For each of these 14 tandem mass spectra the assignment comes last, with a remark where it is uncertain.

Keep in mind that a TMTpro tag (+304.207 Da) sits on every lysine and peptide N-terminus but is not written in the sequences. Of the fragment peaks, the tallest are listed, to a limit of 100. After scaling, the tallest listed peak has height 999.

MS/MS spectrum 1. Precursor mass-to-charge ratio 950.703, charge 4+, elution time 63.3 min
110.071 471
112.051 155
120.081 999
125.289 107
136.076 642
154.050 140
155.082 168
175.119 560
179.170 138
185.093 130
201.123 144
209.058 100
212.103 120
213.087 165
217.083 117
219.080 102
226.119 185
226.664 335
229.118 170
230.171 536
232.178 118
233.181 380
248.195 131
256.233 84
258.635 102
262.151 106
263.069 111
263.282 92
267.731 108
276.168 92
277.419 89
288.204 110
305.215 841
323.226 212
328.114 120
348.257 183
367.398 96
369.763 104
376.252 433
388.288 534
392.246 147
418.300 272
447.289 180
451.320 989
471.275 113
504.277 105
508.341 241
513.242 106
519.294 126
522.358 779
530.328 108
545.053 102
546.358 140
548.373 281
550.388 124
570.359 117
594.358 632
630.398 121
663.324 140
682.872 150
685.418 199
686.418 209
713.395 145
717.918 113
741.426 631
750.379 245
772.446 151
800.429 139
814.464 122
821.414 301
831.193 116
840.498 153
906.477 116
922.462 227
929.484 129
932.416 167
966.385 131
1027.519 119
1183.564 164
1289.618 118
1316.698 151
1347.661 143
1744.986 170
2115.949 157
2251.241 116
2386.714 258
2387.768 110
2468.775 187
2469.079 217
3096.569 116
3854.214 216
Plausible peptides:
#1 AAFFVTLDETEEGYRSEDPDTSM[Oxidation]DSYAK picked at isotope +1: 0.90
Matched intensity: 36%
Bonds covered: 9 of 27
Assigned peaks: Imm-F (120.081), y1 (451.320), whole tag (305.215), y2 (522.358), Imm-Y (136.076), b3 (594.358), b4 (741.426), b1 (376.252), y3 isotope (686.418), y3 (685.418), a1 (348.257), b2 (447.289), b5 (840.498), y4 (772.446), int(DPD) (328.114)

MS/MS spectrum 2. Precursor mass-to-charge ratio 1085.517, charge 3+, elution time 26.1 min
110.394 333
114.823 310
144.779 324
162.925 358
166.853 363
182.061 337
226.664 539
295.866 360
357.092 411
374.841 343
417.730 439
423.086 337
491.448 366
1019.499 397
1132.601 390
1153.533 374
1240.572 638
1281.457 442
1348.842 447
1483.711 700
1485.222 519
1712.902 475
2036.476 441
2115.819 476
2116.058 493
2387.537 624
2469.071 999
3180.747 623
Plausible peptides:
#1 DVLAASADFTAVTCVDTMQEEEGDK picked at isotope +1: 0.30
#2 DVLAASADFTAVTCVDTMQ[Deamidated]EEEGDK: 0.20
#3 FSSPTEELDYRNSYEIEYM[Oxidation]EK: 0.15
Assigned peaks, assuming the first: y20(2+) (1240.572), b18 (2116.058)

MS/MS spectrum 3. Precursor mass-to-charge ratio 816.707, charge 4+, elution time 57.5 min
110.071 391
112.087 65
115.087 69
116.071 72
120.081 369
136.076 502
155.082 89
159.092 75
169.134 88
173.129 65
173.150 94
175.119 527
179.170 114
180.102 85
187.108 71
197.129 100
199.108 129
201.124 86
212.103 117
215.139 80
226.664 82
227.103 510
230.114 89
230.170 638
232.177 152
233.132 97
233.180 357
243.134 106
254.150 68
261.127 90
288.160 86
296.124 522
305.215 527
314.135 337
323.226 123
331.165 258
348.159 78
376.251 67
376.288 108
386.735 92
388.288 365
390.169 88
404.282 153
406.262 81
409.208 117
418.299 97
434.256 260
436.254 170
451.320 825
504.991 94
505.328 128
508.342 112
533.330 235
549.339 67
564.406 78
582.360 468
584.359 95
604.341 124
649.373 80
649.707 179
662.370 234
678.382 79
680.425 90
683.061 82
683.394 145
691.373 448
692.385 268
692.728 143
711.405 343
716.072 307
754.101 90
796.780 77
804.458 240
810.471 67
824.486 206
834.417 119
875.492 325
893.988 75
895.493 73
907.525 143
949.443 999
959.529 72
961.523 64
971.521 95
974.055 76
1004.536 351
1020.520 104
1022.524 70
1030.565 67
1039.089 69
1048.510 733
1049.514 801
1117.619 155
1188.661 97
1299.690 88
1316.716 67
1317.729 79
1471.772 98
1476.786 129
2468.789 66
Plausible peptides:
#1 KVEKDTMSDQALEALSASLGTR picked at isotope +1: 0.95
Matched intensity: 22%
Bonds covered: 10 of 21
Assigned peaks: whole tag (305.215), y1 (175.119), y7 (691.373), y10 (1004.536), y9 (875.492), b11(3+) (716.072), b10(3+) (692.385), y8 (804.458), b9(3+) (649.707), y11 (1117.619), b5(3+) isotope (505.328), y6 (604.341), y12 (1188.661), b5(3+) (504.991), y13-17 (1299.690), y13 isotope (1317.729), b13(3+) (796.780), b9(2+) (974.055), y13 (1316.716), Imm-R-17 (112.087)

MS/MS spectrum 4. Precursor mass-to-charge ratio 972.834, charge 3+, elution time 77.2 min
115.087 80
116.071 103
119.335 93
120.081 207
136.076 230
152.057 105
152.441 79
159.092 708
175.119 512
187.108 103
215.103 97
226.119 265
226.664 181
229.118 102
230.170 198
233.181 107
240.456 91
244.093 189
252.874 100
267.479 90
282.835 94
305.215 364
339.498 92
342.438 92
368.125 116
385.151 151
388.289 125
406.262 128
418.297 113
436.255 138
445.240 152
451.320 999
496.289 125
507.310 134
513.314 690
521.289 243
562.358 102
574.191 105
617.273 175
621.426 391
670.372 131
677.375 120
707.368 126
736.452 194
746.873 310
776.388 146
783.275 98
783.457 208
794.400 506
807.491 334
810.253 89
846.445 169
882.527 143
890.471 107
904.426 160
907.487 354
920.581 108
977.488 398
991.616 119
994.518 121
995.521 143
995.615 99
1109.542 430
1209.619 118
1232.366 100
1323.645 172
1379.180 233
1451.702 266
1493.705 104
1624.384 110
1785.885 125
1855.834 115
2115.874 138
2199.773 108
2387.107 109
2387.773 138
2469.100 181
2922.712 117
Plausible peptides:
#1 TDWSLSDVDQWDTAALADGIK picked at isotope +1: 0.99
Matched intensity: 41%
Bonds covered: 15 of 20
Assigned peaks: y1 (451.320), Imm-W (159.092), b4 (794.400), b7 (1109.542), y3 (621.426), whole tag (305.215), b5 (907.487), y5 (807.491), b10 (1451.702), b2 (521.289), y4 (736.452), int(ADG) (244.093), b9 (1323.645), b4-18 (776.388), b6 isotope (995.521), b1 (406.262), b3 (707.368), b6 (994.518), y7 (991.616), y6 (920.581)

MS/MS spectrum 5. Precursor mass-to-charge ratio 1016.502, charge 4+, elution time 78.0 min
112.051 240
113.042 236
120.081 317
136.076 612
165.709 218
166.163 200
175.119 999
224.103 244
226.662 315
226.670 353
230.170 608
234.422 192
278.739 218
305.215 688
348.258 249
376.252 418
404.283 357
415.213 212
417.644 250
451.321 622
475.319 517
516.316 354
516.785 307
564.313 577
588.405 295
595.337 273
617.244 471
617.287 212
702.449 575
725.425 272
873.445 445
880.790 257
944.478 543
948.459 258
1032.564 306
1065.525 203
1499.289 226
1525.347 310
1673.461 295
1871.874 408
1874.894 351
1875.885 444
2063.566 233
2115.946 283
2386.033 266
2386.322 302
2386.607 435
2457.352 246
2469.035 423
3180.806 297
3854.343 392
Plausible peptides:
#1 VALNSNEEYNLDQEDSSGMTLVM[Oxidation]LAAAGGQDDLLR picked at isotope +3: 0.55
#2 VALNSNEEYNLDQEDSSGM[Oxidation]TLVMLAAAGGQDDLLR picked at isotope +3: 0.30
The doubt is over which residue is modified.
Assigned peaks, assuming the first: y1 (175.119), whole tag (305.215), Imm-Y (136.076), b4 (702.449), y9 (944.478), b2 (475.319), y8 (873.445), b1 (404.283), y4 (516.316), b7 (1032.564), b3 (588.405)

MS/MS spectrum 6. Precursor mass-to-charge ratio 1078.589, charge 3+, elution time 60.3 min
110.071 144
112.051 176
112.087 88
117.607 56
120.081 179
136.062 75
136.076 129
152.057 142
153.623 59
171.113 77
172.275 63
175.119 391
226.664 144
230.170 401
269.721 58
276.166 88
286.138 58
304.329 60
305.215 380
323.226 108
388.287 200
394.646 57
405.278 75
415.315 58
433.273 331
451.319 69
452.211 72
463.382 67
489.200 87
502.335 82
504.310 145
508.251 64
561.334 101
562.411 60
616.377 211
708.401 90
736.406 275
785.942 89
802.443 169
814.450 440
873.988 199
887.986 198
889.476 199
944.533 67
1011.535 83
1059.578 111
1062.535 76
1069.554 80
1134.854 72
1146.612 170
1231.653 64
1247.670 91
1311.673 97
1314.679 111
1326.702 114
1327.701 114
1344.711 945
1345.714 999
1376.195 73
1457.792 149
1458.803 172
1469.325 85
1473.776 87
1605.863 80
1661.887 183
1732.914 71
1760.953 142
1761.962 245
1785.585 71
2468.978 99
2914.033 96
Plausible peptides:
#1 QAGFKESDVGFIPTSGLSGENLITR picked at isotope +2: 0.99
Matched intensity: 65%
Bonds covered: 18 of 24
Assigned peaks: y13 isotope (1345.714), y13 (1344.711), b10(2+) (814.450), y1 (175.119), whole tag (305.215), b1 (433.273), b8(2+) (736.406), y17 isotope (1761.962), y5 (616.377), y8 (889.476), b11(2+) (887.986), y16 (1661.887), Imm-F (120.081), y14 isotope (1458.803), y11 (1146.612), y7 (802.443), y14 (1457.792), b2 (504.310), y17 (1760.953), y13-18 isotope (1327.701), y13-18 (1326.702), y10 (1059.578), b3 (561.334), y12 (1247.670), b4 (708.401), b9(2+) (785.942), Imm-R-17 (112.087), y2 (276.166), y4 (502.335), int(GL) (171.113), a1 (405.278), b12(2+) (944.533), int(PTS) (286.138)

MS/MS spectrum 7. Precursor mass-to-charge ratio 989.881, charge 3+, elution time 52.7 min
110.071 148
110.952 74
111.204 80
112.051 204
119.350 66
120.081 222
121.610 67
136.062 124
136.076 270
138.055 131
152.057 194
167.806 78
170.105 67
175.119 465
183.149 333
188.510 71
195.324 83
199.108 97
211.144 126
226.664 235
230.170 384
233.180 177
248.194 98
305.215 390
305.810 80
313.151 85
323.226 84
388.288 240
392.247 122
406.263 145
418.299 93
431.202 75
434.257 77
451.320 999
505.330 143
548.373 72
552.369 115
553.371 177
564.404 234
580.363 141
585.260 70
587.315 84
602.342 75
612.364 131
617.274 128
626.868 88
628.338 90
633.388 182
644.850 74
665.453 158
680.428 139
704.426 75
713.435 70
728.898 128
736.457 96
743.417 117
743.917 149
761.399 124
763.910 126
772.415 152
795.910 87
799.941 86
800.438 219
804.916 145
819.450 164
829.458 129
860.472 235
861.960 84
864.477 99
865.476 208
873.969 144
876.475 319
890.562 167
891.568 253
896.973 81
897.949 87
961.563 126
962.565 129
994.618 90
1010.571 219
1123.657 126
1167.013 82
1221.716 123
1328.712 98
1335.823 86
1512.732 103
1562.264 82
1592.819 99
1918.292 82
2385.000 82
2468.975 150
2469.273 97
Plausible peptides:
#1 EQKEGAFSNFPISEETIK picked at isotope +1: 0.99
Matched intensity: 25%
Bonds covered: 10 of 17
Assigned peaks: y1 (451.320), whole tag (305.215), y2 (564.404), Imm-F (120.081), b9(2+) (800.438), y6 (1010.571), y3 (665.453), b8(2+) isotope (743.917), a1 (406.263), b10(2+) (873.969), b4 (1123.657), b8(2+) (743.417), b3 (994.618), b1 (434.257), y8-17(2+) (602.342)

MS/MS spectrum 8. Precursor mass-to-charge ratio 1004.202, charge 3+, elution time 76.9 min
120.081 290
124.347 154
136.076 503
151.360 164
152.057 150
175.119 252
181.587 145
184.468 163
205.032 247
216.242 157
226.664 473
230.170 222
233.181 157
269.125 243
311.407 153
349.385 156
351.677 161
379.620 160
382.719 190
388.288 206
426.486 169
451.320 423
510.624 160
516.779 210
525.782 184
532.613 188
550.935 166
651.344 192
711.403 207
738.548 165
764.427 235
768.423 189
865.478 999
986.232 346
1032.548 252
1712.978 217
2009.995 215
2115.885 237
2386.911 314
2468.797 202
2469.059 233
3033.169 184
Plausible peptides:
#1 QM[Oxidation]ALNATYIFN[Deamidated]GLTVSVPGMEK picked at isotope +1: 0.80
#2 QM[Oxidation]ALNATYIFNGLTVSVPGMEK picked at isotope +2: 0.10
Deamidation and a 13C precursor both add about 1 Da.
Assigned peaks, assuming the first: y5 (865.478), Imm-Y (136.076), y1 (451.320), Imm-F (120.081), b7-18 (1032.548), b4 (764.427), y3 (711.403), b3 (651.344), y4 (768.423)

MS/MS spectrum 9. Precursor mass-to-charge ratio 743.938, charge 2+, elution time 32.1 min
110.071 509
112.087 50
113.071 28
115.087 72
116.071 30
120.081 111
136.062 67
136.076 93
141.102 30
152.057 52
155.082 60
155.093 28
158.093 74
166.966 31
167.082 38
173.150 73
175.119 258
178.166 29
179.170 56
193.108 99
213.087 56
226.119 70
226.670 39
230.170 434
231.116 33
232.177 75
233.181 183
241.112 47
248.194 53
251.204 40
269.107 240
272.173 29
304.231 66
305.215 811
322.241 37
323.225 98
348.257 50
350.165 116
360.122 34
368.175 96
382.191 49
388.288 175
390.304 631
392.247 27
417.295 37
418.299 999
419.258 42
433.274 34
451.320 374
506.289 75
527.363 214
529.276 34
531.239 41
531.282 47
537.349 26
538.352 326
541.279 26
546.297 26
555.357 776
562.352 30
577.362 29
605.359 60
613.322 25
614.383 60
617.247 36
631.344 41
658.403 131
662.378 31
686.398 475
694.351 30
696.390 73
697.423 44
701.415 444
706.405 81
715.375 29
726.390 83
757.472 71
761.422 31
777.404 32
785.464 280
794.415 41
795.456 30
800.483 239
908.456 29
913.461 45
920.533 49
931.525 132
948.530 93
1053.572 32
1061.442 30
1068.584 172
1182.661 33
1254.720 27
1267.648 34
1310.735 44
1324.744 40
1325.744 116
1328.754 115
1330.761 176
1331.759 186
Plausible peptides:
#1 IHMVYSK picked at isotope +1: 0.99
Matched intensity: 60%
Bonds covered: 6 of 6
Assigned peaks: b1 (418.299), whole tag (305.215), b2 (555.357), a1 (390.304), Imm-H (110.071), b3 (686.398), y3 (701.415), y1 (451.320), y2 (538.352), b4 (785.464), int(HM) (269.107), y4 (800.483), a2 (527.363), y6 (1068.584), y5 (931.525), a3 (658.403), int(HMV) (368.175), b5 (948.530), Imm-Y (136.076), a4 (757.472), a5 (920.533), int(HM-28) (241.112), int(HMVY) (531.239), int(MV) (231.116), b2-18 (537.349)

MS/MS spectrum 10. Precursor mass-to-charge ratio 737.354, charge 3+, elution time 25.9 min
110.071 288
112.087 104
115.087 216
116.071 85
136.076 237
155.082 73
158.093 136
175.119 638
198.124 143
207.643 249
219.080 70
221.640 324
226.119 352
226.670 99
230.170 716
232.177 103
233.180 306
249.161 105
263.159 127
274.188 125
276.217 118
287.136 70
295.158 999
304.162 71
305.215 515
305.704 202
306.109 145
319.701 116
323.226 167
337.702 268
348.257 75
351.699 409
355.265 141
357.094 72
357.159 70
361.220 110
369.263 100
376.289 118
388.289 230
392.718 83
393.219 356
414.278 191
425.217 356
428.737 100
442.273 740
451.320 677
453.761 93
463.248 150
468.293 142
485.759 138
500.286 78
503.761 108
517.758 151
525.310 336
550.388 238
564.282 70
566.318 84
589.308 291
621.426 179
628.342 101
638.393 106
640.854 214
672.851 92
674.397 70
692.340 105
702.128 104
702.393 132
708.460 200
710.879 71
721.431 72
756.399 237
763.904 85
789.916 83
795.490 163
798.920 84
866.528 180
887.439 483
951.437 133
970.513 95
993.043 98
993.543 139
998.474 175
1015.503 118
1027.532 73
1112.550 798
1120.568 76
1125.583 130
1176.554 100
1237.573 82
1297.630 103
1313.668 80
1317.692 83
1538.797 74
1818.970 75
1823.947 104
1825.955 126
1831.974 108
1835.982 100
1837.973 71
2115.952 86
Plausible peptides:
#1 HMIM[Dioxidation]ANPQMQQLM[Oxidation]ER: 0.80
#2 HM[Dioxidation]IMANPQMQQLM[Oxidation]ER: 0.10
The doubt is over which residue is modified.
Assigned peaks, assuming the first: y9-64 (1112.550), b1 (442.273), y1 (175.119), whole tag (305.215), y7-64 (887.439), b4(2+) (425.217), b1(2+) (221.640), Imm-H (110.071), y6-64 (756.399), a1 (414.278), b6(2+) (517.758), y1-17 (158.093), y7 (951.437), y8-64 (1015.503), y5 (692.340), Imm-R-17 (112.087), y11-64 (1297.630), y5-64 (628.342), y9 (1176.554), y4-64 (500.286), y2 (304.162), y4 (564.282), y2-17 (287.136)

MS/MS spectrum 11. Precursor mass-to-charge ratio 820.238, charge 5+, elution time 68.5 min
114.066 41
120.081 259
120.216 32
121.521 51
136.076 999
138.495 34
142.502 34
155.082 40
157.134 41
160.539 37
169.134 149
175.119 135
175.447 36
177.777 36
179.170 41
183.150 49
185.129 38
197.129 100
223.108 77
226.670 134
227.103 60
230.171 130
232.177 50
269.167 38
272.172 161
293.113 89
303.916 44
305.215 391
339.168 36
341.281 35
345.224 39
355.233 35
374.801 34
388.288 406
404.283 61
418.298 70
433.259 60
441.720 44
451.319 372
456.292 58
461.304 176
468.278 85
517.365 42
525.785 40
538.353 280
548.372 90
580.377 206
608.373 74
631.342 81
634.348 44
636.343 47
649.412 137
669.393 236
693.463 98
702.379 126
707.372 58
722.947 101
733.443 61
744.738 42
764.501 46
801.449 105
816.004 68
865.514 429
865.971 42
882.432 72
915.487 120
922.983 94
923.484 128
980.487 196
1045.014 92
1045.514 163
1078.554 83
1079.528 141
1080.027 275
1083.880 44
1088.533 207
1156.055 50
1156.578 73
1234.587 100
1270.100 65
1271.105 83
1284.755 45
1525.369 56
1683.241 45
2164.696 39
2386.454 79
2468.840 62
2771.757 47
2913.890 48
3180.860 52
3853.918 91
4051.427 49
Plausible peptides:
#1 YYAVNYPLRDGIDDESYEAIFKPVMSK picked at isotope +1: 0.99
Matched intensity: 62%
Bonds covered: 18 of 26
Assigned peaks: Imm-Y (136.076), y5 (865.514), whole tag (305.215), y1 (451.319), y2 (538.353), b16-17(2+) (1080.027), Imm-F (120.081), y3 (669.393), b16(2+) (1088.533), int(FK) (580.377), b14(2+) (980.487), b15(2+) isotope (1045.514), int(PV-28) (169.134), b16-18(2+) (1079.528), y6(2+) (649.412), b13(2+) isotope (923.484), b3 (702.379), b5 (915.487), b4 (801.449), y7(2+) (722.947), b18(2+) (1234.587), int(PV) (197.129), int(IFK) (693.463), b13(2+) (922.983), b15(2+) (1045.014), int(YE) (293.113), b1 (468.278), b6 (1078.554), b2 (631.342), b19(2+) (1270.100), y5(2+) (433.259), int(AIFK) (764.501), int(AI-28) (157.134), int(AI) (185.129)

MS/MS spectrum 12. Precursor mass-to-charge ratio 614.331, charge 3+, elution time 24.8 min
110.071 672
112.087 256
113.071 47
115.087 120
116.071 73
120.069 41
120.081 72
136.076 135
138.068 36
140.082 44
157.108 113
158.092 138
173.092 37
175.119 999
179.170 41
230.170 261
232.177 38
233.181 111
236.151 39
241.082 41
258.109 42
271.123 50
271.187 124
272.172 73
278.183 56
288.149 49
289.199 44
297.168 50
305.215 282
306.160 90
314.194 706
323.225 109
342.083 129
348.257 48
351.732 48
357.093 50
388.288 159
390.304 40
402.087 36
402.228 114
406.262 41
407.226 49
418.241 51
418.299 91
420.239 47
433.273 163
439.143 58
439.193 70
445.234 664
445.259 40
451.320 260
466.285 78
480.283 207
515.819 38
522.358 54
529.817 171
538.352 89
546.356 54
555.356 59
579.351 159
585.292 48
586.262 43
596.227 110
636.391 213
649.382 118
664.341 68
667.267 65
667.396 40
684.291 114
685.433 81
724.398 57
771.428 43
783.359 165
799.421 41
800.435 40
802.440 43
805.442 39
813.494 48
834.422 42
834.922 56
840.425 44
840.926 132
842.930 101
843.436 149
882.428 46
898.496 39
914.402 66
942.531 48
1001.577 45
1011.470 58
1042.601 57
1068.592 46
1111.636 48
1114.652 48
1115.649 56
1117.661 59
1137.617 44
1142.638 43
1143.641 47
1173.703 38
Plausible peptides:
#1 QLRQEVVAC[Trioxidation]MRR: 0.90
Matched intensity: 44%
Bonds covered: 8 of 11
Assigned peaks: y1 (175.119), y2-17 (314.194), y3-17 (445.234), whole tag (305.215), Imm-R-17 (112.087), b5(2+) (480.283), b6(2+) (529.817), y6 (783.359), b1 (433.273), b7(2+) (579.351), y1-17 (158.092), y5 (684.291), y1-18 (157.108), y4-17 (596.227), b3-17 (685.433), y5-17 (667.267), int(C[Trioxidation]MR) (439.143), y8 (1011.470), b2 (546.356), b5-17 (942.531), b3(2+) (351.732), b4-17 (813.494), y7 (882.428)

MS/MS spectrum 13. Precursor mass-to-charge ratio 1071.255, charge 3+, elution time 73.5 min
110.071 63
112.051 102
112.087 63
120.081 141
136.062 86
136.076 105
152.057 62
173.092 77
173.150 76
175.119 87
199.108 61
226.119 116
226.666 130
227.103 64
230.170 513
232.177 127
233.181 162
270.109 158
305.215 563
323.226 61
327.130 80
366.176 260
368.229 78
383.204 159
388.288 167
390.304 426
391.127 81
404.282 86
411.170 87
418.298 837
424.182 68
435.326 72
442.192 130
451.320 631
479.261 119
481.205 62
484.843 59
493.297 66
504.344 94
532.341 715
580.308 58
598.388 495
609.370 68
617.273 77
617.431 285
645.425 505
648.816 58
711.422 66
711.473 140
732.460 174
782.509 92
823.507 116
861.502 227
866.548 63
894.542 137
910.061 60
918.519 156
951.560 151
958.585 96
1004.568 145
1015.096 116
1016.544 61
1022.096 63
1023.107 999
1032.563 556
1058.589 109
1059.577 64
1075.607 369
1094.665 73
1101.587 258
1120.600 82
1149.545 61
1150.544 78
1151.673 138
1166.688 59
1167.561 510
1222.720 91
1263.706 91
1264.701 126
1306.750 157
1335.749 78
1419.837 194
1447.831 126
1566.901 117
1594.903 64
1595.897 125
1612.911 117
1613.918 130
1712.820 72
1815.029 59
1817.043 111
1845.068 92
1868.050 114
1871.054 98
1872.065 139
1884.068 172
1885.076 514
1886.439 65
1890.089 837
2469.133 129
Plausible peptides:
#1 INISEGNCPERIITLTGPTNAIFK picked at isotope +2: 0.90
Matched intensity: 37%
Bonds covered: 12 of 23
Assigned peaks: b1 (418.298), b2 (532.341), y1 (451.320), whole tag (305.215), b7 (1032.563), b3 (645.425), y2 (598.388), a1 (390.304), a3 (617.431), b5 (861.502), b4 (732.460), int(PER) (383.204), b6 (918.519), a7 (1004.568), Imm-F (120.081), y3 (711.473), y8 (1151.673), a2 (504.344), y4 (782.509), int(PERII) (609.370), Imm-R-17 (112.087)

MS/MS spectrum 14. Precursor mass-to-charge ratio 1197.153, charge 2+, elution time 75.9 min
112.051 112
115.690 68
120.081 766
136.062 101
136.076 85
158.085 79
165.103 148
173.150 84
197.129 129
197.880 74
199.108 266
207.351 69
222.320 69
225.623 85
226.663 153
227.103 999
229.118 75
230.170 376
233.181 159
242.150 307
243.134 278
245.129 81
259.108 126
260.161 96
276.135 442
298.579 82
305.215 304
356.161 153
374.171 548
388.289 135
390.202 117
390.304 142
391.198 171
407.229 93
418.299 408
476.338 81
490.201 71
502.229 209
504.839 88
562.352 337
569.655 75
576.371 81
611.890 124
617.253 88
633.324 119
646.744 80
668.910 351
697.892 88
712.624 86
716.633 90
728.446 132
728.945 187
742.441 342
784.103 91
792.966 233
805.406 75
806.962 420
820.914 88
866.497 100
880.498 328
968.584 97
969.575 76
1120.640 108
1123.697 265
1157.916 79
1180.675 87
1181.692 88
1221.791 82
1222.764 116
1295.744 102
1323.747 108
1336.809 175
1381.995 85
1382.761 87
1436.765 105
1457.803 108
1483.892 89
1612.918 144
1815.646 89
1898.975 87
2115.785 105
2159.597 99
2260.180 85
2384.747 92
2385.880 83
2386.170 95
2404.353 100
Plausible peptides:
#1 LTGKDVNFEFPEFQL picked at isotope +1: 0.99
Matched intensity: 41%
Bonds covered: 10 of 14
Assigned peaks: Imm-F (120.081), int(EFP) (374.171), b9(2+) (806.962), b1 (418.299), b7(2+) (668.910), b8(2+) (742.441), b10(2+) (880.498), y2-18 (242.150), whole tag (305.215), y2-17 (243.134), b5 (1123.697), int(PEFQ) (502.229), b7 (1336.809), int(EFP-18) (356.161), b9 (1612.918), a1 (390.304), y5 (633.324), y3-17 (390.202), b6 (1222.764), y2 (260.161), y3 (407.229), b3 (576.371)

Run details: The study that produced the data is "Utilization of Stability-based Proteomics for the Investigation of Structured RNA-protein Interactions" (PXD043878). Origin (species): Homo sapiens. Conditions of this sample: strain: LNCaP; material: nuclear lysate. Proteolytic enzyme: trypsin. The instrument in this experiment was Orbitrap Exploris 480; ions were fragmented by HCD.